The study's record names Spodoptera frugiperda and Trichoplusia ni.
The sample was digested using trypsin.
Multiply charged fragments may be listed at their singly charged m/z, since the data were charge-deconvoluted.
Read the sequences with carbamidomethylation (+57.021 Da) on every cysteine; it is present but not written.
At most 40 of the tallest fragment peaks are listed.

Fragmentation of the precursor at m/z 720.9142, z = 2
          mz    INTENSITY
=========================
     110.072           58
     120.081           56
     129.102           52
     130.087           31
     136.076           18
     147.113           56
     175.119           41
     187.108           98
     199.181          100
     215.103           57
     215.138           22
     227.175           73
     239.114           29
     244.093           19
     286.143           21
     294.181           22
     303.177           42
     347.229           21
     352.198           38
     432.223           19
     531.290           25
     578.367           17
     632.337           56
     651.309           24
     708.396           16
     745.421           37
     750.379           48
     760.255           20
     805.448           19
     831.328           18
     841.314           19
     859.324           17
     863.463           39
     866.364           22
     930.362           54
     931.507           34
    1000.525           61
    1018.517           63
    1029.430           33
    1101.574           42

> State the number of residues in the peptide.
Residues: 12.

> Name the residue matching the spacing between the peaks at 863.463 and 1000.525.
The gap comes to 137.062. The residue that fits is histidine (H), residue mass 137.059.

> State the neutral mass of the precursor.
With 1.00728 as the proton mass, (m/z − 1.00728) × 2 = 1439.814 Da.

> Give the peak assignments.
147.113 -> y1, 294.181 -> y2, 651.309 -> y5, 750.379 -> y6, 863.463 -> y7, 1000.525 -> y8, 1101.574 -> y9, 227.175 -> b2, 578.367 -> b5, 129.102 -> y1-H2O, 130.087 -> y1-NH3, 199.181 -> a2, 215.138 -> int(IT), 239.114 -> int(TH), 244.093 -> int(NE), 352.198 -> int(ITH), 110.072 -> imm H, 120.081 -> imm F

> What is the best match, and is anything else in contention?
  LIITHIVNENFK (high, 99%)

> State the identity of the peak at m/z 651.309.
m/z 651.309 represents y5, namely the last 5 residues (NENFK), charge 1+.

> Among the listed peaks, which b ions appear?
b2 and b5.

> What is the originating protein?
Structural maintenance of chromosomes protein (SFRICE_007152, A0A2H1V4J8, Spodoptera frugiperda), residues 72 to 83; it is shared, with other genes numbering 2.

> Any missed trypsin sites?
None present.